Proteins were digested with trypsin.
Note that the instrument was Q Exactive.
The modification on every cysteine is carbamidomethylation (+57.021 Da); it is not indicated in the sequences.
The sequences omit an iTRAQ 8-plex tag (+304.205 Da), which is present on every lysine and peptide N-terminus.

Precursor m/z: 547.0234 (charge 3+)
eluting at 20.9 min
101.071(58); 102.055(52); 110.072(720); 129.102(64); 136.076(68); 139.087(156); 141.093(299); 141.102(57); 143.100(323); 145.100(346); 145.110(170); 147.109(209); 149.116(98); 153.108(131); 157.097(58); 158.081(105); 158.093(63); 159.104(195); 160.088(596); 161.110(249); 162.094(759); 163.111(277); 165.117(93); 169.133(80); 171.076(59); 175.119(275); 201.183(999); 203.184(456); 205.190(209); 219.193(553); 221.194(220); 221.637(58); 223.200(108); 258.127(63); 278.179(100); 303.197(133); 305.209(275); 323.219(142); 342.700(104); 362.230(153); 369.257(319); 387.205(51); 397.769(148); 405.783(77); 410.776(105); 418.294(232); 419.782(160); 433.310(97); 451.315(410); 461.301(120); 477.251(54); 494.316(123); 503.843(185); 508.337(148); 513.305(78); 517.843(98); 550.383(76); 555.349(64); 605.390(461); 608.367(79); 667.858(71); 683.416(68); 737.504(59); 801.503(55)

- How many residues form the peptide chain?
  Residue count: 7.

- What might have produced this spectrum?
  KTPVPGK, probability 0.99

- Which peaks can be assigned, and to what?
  {"451.32": "y1 +K", "508.34": "y2 +G", "605.39": "y3 +P", "303.20": "y3++", "801.50": "y5 +PV", "737.50": "b1 +K", "369.26": "b1++", "419.78": "b2++ +T", "517.84": "b4++ +PV", "410.78": "b2-H2O++", "305.21": "whole tag"}

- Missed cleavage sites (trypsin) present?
  Number missed: 1, directly after K1.